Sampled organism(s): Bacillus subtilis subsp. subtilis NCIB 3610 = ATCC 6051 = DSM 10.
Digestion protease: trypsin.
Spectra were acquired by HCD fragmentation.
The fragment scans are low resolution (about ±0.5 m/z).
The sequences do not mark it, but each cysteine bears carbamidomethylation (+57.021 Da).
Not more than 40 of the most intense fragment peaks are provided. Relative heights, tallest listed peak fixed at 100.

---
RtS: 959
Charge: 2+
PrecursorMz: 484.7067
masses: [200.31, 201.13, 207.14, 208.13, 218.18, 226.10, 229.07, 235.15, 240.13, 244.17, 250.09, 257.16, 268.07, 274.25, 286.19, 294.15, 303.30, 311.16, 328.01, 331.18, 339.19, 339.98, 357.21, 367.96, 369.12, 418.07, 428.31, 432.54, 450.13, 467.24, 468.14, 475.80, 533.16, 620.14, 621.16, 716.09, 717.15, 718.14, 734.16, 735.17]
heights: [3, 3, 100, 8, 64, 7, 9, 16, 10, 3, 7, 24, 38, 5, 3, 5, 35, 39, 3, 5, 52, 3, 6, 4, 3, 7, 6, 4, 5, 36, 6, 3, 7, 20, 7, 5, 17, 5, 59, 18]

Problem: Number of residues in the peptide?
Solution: It contains 8 residues.

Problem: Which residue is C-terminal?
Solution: R = arginine.

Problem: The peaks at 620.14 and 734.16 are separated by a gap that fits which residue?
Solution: Gap: 114.02 | Match: asparagine (N) | Residue mass: 114.04

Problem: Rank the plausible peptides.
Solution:
  SFNSDDQR, near certain, 99%

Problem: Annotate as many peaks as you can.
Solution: 207.14 [a2], 235.15 [b2], 303.30 [y2], 331.18 [b3-H2O], 620.14 [y5], 621.16 [y5 isotope], 717.15 [y6-NH3], 718.14 [y6-NH3 isotope], 734.16 [y6], 735.17 [y6 isotope]

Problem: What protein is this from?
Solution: Transcription-repair-coupling factor (mfd, P37474), residues 206 to 213.

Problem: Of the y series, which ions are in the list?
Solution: y2, y5 and y6.

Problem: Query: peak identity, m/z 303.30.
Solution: The identity of the m/z 303.30 peak is y2: the last 2 residues (QR), charge 1+.

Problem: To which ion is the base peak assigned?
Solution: m/z 207.14 represents a2, namely the first 2 residues (SF), charge 1+, minus CO.